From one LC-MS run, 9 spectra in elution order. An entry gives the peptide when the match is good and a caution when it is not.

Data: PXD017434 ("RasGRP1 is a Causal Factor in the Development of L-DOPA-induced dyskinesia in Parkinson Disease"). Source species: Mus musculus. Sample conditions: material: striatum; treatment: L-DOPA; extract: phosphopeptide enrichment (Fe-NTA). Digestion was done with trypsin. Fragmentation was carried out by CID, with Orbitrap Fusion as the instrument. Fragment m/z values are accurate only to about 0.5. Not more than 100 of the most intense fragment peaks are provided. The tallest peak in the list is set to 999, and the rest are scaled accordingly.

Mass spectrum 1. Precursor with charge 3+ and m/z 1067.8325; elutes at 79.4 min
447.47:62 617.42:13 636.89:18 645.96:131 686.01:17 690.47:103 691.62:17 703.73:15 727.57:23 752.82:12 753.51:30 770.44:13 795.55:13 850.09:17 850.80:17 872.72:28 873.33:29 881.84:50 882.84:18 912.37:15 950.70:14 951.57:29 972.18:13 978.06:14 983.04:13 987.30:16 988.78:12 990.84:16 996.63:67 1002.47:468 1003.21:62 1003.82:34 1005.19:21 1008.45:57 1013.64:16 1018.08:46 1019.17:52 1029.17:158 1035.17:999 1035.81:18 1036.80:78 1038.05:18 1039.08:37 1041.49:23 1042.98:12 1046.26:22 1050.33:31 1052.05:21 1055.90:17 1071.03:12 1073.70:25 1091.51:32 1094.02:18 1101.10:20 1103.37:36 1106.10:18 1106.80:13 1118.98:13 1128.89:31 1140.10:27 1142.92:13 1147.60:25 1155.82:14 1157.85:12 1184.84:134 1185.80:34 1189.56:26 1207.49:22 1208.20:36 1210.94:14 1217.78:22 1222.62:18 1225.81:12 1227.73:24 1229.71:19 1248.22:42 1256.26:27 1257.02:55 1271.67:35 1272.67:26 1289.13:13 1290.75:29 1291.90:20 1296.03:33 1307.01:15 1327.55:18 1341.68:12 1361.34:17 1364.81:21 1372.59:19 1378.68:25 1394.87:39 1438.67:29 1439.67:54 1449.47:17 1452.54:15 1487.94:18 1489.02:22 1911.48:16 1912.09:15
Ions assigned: y2 (447.47), y5 (690.47), y9 (1290.75), y9(2+) (645.96), y16(2+) (1103.37), b8 (1439.67), y18-H3PO4(2+) (1140.10), b3-H3PO4 (727.57), b16-H3PO4(2+) (1207.49), b18-H3PO4(2+) (1271.67), b20-H3PO4(2+) (1364.81), prec-H3PO4(3+) (1035.17), y5 13C (691.62), y9 13C (1291.90)
Matches:
1. [TMT6plex]-K[TMT6plex]GT[Phospho]GDC[Carbamidomethyl]S[Phospho]DEEVDGK[TMT6plex]ADGADAK[TMT6plex] - 99%
Precursor mass error: -0.0 ppm
From protein: Myosin-9 (Myh9, Q8VDD5)
Organism: Mus musculus

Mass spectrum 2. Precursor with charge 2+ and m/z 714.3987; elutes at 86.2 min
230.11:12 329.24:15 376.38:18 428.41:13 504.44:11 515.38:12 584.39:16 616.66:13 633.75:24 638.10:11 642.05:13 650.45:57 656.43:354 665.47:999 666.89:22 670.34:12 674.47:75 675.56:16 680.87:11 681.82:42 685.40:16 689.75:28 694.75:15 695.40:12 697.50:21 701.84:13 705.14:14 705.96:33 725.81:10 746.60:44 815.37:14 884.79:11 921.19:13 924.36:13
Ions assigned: y4 (746.60), b4-H3PO4 (584.39), b5-H3PO4 (697.50), prec-H3PO4(2+) (665.47)
Matches:
1. [TMT6plex]-VVSS[Phospho]IEQK[TMT6plex] - 95%
Precursor mass error: -0.7 ppm

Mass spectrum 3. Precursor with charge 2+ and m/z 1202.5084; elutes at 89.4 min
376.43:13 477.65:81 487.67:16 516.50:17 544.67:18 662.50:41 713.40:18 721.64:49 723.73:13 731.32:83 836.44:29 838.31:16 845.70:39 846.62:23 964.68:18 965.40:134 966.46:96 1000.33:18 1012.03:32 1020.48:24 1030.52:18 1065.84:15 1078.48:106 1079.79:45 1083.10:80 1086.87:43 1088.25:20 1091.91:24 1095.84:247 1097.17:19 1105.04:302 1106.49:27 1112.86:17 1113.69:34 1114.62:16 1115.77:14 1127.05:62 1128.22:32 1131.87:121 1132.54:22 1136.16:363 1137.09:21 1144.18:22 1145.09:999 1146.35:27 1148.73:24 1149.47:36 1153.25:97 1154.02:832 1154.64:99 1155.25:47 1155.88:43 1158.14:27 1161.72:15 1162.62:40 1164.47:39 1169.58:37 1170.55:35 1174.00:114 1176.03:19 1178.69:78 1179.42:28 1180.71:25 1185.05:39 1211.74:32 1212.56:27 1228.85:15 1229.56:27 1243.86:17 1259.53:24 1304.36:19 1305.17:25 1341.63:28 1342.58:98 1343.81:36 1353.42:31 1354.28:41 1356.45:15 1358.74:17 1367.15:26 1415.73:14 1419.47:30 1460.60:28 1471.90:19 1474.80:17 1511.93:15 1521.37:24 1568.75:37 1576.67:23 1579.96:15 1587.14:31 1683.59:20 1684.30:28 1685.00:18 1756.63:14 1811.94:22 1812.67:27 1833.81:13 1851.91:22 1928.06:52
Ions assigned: y2 (477.65), y4 (721.64), y5 (836.44), y6 (965.40), y7 (1078.48), y8 (1259.53), b4 (662.50), b11 (1568.75), b13 (1812.67), y8-H3PO4 (1161.72), y9-H2O (1342.58), b5-H3PO4 (731.32), b10-H3PO4 (1341.63), prec-H3PO4(2+) (1154.02), y6 13C (966.46)
Matches:
1. [TMT6plex]-ESSES[Phospho]TNTT[Phospho]IEDEDTK[TMT6plex] - 25%
2. [TMT6plex]-ESSES[Phospho]TNT[Phospho]TIEDEDTK[TMT6plex] - 20%
3. [TMT6plex]-ESSEST[Phospho]NTT[Phospho]IEDEDTK[TMT6plex] - 10%
4. [TMT6plex]-ESSES[Phospho]T[Phospho]NTTIEDEDTK[TMT6plex] - 10%
The doubt is over which residue is modified.

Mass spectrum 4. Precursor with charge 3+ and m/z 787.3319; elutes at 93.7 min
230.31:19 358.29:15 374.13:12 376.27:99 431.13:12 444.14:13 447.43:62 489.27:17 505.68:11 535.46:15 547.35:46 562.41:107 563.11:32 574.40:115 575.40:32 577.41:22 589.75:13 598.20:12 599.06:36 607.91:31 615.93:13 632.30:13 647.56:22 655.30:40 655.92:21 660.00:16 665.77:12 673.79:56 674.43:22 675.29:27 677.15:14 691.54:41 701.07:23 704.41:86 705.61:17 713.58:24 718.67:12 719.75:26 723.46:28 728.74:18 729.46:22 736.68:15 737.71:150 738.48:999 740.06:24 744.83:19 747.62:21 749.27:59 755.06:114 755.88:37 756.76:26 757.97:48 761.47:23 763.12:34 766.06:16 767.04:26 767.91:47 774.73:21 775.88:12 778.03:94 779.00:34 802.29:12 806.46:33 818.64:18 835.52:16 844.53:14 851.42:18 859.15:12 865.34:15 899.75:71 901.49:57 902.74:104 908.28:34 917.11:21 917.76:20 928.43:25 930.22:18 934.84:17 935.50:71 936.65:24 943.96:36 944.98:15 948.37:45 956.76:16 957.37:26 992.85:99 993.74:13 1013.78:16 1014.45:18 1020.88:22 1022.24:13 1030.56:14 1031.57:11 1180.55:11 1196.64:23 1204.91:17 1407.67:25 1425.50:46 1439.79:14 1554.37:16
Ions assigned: y1 (376.27), y2 (447.43), y3 (562.41), y4 (691.54), y5 (806.46), y6 (935.50), b10 (1425.50), b11(2+) (778.03), b14(2+) (957.37), y10-H3PO4(2+) (673.79), b9-H3PO4(2+) (607.91), b10-H2O (1407.67), b10-H2O(2+) (704.41), b15-H3PO4(2+) (943.96), prec-H3PO4(3+) (755.06), y6 13C (936.65)
Matches:
1. [TMT6plex]-ESSDS[Phospho]TNT[Phospho]TIEDEDAK[TMT6plex] - 45%
2. [TMT6plex]-ESSDST[Phospho]NT[Phospho]TIEDEDAK[TMT6plex] - 15%
3. [TMT6plex]-ESS[Phospho]DSTNT[Phospho]TIEDEDAK[TMT6plex] - 10%
4. [TMT6plex]-ES[Phospho]SDSTNT[Phospho]TIEDEDAK[TMT6plex] - 10%
The doubt is over which residue is modified.

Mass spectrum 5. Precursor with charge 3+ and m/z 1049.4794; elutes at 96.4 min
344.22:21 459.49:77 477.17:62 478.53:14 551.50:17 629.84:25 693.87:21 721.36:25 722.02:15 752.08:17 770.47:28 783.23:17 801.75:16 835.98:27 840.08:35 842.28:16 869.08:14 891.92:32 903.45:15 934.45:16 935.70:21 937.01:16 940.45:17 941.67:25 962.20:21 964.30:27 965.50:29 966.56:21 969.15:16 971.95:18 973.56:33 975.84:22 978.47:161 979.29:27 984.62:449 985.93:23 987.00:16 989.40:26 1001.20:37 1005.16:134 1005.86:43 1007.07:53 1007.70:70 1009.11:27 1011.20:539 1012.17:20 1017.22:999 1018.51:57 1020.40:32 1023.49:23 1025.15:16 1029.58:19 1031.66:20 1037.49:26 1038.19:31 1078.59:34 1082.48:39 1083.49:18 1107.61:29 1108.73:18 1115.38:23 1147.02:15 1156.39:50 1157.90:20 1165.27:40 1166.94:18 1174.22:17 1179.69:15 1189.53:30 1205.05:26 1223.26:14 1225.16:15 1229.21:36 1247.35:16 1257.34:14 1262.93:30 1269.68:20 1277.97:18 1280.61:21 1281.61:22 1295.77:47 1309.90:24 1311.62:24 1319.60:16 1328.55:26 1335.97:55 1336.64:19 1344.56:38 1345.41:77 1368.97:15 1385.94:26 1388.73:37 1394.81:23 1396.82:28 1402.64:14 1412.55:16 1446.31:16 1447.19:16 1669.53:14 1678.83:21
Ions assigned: y4 (721.36), y6 (965.50), y7 (1078.59), y9 (1280.61), y10 (1394.81), y15(2+) (1023.49), y19(2+) (1344.56), b1 (344.22), b13(2+) (984.62), y19-H3PO4(2+) (1295.77), b9-H3PO4(2+) (693.87), b13-H3PO4(2+) (935.70), b14-H3PO4(2+) (985.93), b18-H3PO4(2+) (1229.21), prec-H3PO4(3+) (1017.22), y6 13C (966.56)
Matches:
1. [TMT6plex]-NDGVK[TMT6plex]ESS[Phospho]ES[Phospho]TNTTIEDEDTK[TMT6plex] - 30%
2. [TMT6plex]-NDGVK[TMT6plex]ES[Phospho]SES[Phospho]TNTTIEDEDTK[TMT6plex] - 20%
3. [TMT6plex]-NDGVK[TMT6plex]ESS[Phospho]EST[Phospho]NTTIEDEDTK[TMT6plex] - 15%
4. [TMT6plex]-NDGVK[TMT6plex]ES[Phospho]SEST[Phospho]NTTIEDEDTK[TMT6plex] - 10%
The doubt is over which residue is modified.
From protein: Calcium/calmodulin-dependent protein kinase type II subunit alpha (Camk2a, P11798)
Organism: Mus musculus

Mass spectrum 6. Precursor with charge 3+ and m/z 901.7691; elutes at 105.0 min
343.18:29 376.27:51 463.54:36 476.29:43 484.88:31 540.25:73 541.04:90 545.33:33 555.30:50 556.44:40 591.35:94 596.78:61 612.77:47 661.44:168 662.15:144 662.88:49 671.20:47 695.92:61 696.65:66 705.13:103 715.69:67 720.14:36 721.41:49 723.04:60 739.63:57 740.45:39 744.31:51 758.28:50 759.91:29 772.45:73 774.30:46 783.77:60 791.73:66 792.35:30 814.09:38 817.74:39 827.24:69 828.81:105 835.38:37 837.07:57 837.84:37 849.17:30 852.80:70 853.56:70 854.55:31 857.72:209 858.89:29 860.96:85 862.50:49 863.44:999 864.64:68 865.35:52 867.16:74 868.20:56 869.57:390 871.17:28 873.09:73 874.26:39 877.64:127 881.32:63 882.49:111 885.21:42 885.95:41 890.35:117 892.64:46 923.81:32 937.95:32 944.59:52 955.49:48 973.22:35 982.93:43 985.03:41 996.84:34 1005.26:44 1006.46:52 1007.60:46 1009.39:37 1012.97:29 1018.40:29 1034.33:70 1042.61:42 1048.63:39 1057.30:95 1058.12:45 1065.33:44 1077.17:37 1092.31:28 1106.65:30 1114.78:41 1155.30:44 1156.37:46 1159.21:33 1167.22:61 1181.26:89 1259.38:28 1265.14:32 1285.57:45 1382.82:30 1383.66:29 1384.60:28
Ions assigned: y1 (376.27), y3 (591.35), y6 (1034.33), y19(2+) (1181.26), b1 (343.18), b3 (555.30), b10(2+) (661.44), b11(2+) (705.13), b17(2+) (1057.30), y14-H3PO4(2+) (863.44), prec-H3PO4(3+) (869.57)
Matches:
1. [TMT6plex]-IPDSTHAQLESSSSS[Phospho]FESQK[TMT6plex] - 80%
2. [TMT6plex]-IPDSTHAQLESSSS[Phospho]SFESQK[TMT6plex] - 5%
The doubt is over which residue is modified.
From protein: Regulating synaptic membrane exocytosis protein 2 (Rims2, Q9EQZ7)
Organism: Mus musculus

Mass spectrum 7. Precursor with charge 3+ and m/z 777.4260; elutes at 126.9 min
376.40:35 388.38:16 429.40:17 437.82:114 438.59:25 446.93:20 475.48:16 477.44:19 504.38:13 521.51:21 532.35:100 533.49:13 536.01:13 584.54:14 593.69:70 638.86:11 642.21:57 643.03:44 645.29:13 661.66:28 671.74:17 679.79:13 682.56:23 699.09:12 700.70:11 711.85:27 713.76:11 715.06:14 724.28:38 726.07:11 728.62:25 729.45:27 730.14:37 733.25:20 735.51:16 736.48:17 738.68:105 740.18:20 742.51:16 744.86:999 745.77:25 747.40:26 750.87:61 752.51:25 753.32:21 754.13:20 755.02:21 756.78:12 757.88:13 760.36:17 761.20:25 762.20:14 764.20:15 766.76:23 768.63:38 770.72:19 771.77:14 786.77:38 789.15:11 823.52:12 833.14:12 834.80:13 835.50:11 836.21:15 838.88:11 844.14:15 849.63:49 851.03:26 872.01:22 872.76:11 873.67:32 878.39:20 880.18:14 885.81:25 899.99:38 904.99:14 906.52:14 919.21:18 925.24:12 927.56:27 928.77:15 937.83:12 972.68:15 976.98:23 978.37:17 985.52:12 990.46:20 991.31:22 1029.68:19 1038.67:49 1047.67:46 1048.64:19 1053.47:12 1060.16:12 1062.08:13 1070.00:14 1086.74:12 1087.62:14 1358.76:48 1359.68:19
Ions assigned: y1 (376.40), y3 (532.35), y4 (661.66), y6 (873.67), y8 (1047.67), y11 (1358.76), b9(2+) (729.45), b12(2+) (899.99), b7-H3PO4(2+) (593.69), b10-H3PO4(2+) (730.14), b11-H3PO4(2+) (786.77), b12-H3PO4(2+) (851.03), prec-H3PO4(3+) (744.86), y3 13C (533.49), y8 13C (1048.64)
Matches:
1. [TMT6plex]-MSK[TMT6plex]S[Phospho]PVDSSVLEGVK[TMT6plex] - 85%
2. [TMT6plex]-MS[Phospho]K[TMT6plex]SPVDSSVLEGVK[TMT6plex] - 15%
The doubt is over which residue is modified.
Precursor mass error: -0.5 ppm
From protein: PEX5-related protein (Pex5l, Q8C437)
Organism: Mus musculus

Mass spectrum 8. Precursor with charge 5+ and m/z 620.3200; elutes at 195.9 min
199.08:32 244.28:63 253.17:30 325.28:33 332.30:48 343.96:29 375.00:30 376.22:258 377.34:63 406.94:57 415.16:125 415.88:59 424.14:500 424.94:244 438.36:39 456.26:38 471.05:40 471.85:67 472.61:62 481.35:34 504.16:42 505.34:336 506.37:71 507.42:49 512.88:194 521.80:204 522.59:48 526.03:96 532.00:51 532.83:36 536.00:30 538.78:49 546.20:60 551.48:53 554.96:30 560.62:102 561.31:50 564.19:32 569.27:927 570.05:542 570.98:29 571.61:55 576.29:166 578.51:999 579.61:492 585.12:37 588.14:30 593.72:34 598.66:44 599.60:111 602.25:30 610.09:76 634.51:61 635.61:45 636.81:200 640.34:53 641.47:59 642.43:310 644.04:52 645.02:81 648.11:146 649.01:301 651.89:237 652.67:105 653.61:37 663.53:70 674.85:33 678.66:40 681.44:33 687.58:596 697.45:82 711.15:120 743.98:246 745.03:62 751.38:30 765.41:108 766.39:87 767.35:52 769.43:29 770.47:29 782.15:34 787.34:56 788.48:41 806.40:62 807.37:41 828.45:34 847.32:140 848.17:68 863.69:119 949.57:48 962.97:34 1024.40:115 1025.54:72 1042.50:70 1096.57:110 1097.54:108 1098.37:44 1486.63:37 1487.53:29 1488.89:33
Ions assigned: y1 (376.22), y2 (505.34), y3 (576.29), y4 (663.53), y6 (847.32), y6(2+) (424.14), y14(2+) (806.40), b5 (697.45), b10(2+) (651.89), b12 (1486.63), b8-H2O (1024.40), b9(2+) or y9(2+) (578.51), y1 13C (377.34), y2 13C (506.37), y6 13C (848.17), b8-H2O 13C (1025.54), b12 13C (1487.53)
Matches:
1. [TMT6plex]-GS[Phospho]GSVDETLFALPAASEPVIPSSAEK[TMT6plex] - 50%
2. [TMT6plex]-GSGS[Phospho]VDETLFALPAASEPVIPSSAEK[TMT6plex] - 40%
The doubt is over which residue is modified.
From protein: Reticulon-4 (Rtn4, Q99P72)
Organism: Mus musculus

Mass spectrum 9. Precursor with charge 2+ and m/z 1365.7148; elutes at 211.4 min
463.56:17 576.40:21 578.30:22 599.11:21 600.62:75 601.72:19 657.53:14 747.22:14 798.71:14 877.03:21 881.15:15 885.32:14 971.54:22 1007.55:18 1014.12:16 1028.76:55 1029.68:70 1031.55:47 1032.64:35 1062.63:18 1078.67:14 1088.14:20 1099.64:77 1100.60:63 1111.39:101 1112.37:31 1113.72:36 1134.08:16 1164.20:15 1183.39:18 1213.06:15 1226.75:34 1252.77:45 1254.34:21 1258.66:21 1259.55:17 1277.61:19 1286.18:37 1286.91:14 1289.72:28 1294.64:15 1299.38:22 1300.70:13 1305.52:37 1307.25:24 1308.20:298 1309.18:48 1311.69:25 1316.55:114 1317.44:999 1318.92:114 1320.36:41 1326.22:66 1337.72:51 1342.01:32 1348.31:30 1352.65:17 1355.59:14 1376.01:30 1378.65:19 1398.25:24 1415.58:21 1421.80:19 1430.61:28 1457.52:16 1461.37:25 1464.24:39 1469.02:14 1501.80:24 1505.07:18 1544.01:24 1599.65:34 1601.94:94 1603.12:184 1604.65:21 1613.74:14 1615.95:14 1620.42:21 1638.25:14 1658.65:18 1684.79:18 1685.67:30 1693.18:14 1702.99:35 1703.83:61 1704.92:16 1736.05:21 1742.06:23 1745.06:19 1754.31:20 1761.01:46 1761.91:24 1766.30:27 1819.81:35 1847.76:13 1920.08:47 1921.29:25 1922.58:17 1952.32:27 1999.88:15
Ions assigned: y3 (576.40), y7 (1028.76), y8 (1099.64), y10 (1376.01), y12 (1601.94), y15 (1920.08), b5 (971.54), b8 (1226.75), y14-H2O (1742.06), b7-H3PO4 (1031.55), b7-H2O (1111.39), b9-H2O (1337.72), b12-H3PO4 (1604.65), prec-H3PO4(2+) (1316.55), b7-H3PO4 13C (1032.64), y8 13C (1100.60), b7-H2O 13C (1112.37)
Matches:
1. [TMT6plex]-TWT[Phospho]LC[Carbamidomethyl]GTPEYLAPEIILSK[TMT6plex] - 55%
2. [TMT6plex]-T[Phospho]WTLC[Carbamidomethyl]GTPEYLAPEIILSK[TMT6plex] - 30%
3. [TMT6plex]-TWTLC[Carbamidomethyl]GT[Phospho]PEYLAPEIILSK[TMT6plex] - 15%
The doubt is over which residue is modified.